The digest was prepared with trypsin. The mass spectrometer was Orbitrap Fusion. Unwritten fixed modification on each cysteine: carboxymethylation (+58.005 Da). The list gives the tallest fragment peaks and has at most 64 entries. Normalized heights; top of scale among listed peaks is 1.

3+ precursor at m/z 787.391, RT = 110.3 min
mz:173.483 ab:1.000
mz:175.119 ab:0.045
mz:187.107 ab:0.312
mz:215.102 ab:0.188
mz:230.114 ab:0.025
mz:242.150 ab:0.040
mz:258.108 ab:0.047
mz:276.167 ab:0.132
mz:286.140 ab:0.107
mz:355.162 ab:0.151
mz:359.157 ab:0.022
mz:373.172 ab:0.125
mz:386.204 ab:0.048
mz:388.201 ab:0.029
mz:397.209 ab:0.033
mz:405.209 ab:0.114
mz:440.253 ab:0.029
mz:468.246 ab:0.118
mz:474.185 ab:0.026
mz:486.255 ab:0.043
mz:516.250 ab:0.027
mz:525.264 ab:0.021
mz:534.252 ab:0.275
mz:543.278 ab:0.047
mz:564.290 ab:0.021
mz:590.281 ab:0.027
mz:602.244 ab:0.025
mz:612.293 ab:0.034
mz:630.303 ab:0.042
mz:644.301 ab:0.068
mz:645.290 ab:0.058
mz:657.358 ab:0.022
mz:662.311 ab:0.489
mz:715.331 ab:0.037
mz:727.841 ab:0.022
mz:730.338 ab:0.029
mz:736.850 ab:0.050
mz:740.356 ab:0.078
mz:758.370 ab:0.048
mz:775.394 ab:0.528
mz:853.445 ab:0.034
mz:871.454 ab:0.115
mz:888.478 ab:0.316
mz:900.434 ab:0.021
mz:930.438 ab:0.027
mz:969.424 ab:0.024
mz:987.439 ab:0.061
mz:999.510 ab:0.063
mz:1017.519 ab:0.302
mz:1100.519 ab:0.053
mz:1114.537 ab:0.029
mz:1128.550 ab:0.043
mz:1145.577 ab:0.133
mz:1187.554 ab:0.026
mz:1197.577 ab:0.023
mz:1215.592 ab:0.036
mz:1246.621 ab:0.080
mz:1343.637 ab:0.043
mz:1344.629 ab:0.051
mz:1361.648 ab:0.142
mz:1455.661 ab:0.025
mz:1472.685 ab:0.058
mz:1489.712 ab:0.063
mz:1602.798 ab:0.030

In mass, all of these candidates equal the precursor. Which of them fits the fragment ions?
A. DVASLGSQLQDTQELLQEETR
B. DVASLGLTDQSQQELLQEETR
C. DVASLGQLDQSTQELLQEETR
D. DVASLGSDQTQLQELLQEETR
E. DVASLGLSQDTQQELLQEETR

A, DVASLGSQLQDTQELLQEETR.

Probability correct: 0.99
Assignments: 175.119 [y1]; 276.167 [y2]; 405.209 [y3]; 534.252 [y4]; 662.311 [y5]; 775.394 [y6]; 388.201 [y6²⁺]; 888.478 [y7]; 1017.519 [y8]; 1145.577 [y9]; 1246.621 [y10]; 1361.648 [y11]; 1489.712 [y12]; 1602.798 [y13]; 215.102 [b2]; 286.140 [b3]; 373.172 [b4]; 486.255 [b5]; 543.278 [b6]; 630.303 [b7]; 758.370 [b8]; 871.454 [b9]; 999.510 [b10]; 1114.537 [b11]; 1215.592 [b12]; 1343.637 [b13]; 1472.685 [b14]; 644.301 [y5-H2O]; 645.290 [y5-NH3]; 1128.550 [y9-NH3]; 564.290 [y9-H2O²⁺]; 1344.629 [y11-NH3]; 736.850 [y12-NH3²⁺]; 900.434 [y15-H2O²⁺]; 355.162 [b4-H2O]; 468.246 [b5-H2O]; 525.264 [b6-H2O]; 612.293 [b7-H2O]; 740.356 [b8-H2O]; 853.445 [b9-H2O]; 1197.577 [b12-H2O]; 1455.661 [b14-NH3]; 187.107 [a2]; 230.114 [int. TQ]; 242.150 [int. QL]; 258.108 [int. QE]; 359.157 [int. TQE]; 386.204 [int. LGSQ]; 474.185 [int. DTQE]